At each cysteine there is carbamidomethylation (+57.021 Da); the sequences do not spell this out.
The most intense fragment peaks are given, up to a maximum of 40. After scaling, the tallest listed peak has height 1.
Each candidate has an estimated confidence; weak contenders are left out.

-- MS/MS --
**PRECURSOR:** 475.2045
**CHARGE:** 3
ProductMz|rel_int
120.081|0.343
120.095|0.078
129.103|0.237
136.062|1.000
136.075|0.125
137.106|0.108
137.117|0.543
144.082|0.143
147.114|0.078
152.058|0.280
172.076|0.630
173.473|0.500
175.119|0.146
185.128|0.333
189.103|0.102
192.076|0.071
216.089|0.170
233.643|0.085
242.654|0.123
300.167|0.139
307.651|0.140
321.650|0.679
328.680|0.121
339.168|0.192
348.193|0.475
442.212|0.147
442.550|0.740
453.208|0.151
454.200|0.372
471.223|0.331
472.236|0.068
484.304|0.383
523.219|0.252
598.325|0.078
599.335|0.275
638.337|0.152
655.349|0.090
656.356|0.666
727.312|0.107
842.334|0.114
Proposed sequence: R[Label:13C(6)15N(4)]GDDS[Phospho]FGDK[Label:13C(6)15N(2)]YR[Label:13C(6)15N(4)] (99%)
Elemental formula: C37[13C]18H83N8[15N]10O23P
Error: -0.5 ppm
Matched intensity: 46%
Protein match: Eukaryotic translation initiation factor 4B (EIF4B, P23588)
Species: Homo sapiens
Observed mass: 1422.592 Da
Residues whose order the peaks leave open: R1-D3, S5-F6
What each peak is:
120.08 immonium F
136.08 immonium Y
185.13 y1
242.65 y3^2+
300.17 y4^2+
328.68 y5^2+
339.17 b3
348.19 y2
442.55 p-98^3+
454.20 b4
472.24 int GDK[Label:13C(6)15N(2)]Y
484.30 y3
523.22 b5-98
599.34 y4
638.34 y5-18
656.36 y5
727.31 b7-98
842.33 b8-98

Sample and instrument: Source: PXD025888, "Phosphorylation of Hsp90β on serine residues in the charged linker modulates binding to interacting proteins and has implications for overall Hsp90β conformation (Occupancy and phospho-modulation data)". The sample was prepared from Homo sapiens. Tandem mass spectra were obtained on Orbitrap Fusion.